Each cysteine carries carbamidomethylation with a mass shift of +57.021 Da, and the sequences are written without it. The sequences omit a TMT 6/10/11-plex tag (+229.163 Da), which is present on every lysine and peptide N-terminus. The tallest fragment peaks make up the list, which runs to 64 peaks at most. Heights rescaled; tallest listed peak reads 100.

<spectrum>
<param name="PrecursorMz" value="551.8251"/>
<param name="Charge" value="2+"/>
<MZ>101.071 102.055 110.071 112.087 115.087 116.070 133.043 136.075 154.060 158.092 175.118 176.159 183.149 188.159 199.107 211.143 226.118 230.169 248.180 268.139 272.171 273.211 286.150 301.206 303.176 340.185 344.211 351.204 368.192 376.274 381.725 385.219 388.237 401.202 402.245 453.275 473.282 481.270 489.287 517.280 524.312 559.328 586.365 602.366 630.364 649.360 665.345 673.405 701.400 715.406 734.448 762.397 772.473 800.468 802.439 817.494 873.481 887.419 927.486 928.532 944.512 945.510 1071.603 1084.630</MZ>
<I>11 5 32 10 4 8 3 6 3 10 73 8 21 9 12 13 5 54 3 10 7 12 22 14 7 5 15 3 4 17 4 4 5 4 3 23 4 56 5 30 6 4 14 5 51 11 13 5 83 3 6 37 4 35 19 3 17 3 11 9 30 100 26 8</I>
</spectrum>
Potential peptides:
1) ASELAVQR [0.99]
Modified residues: only the fixed ones | Molecular formula: C44[13C]4H84N13[15N]O15 | Theoretical neutral mass: 1101.6345 Da | Precursor error: +1.0 ppm | Cleavages seen: 7 of 7 | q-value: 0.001 | Neutral mass: 1101.636 Da | Order not fixed by the main ion series: none
Peak assignments: 175.118 = y1, 303.176 = y2, 402.245 = y3, 473.282 = y4, 586.365 = y5, 715.406 = y6, 802.439 = y7, 301.206 = b1, 388.237 = b2, 517.280 = b3, 630.364 = b4, 701.400 = b5, 800.468 = b6, 928.532 = b7, 158.092 = y1-NH3, 286.150 = y2-NH3, 385.219 = y3-NH3, 273.211 = a1, 489.287 = a3, 602.366 = a4, 673.405 = a5, 772.473 = a6, 401.202 = internal SELA, 101.071 = imm(Q), 102.055 = imm(E), 112.087 = imm(R-NH3), 230.169 = whole tag

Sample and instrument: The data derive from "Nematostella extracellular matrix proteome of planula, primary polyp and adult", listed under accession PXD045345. Sample source (organism): Nematostella vectensis. Sample conditions: material: decellularized mesoglea (extracellular matrix). Enzyme used for proteolysis: trypsin. Note that the instrument was Q Exactive.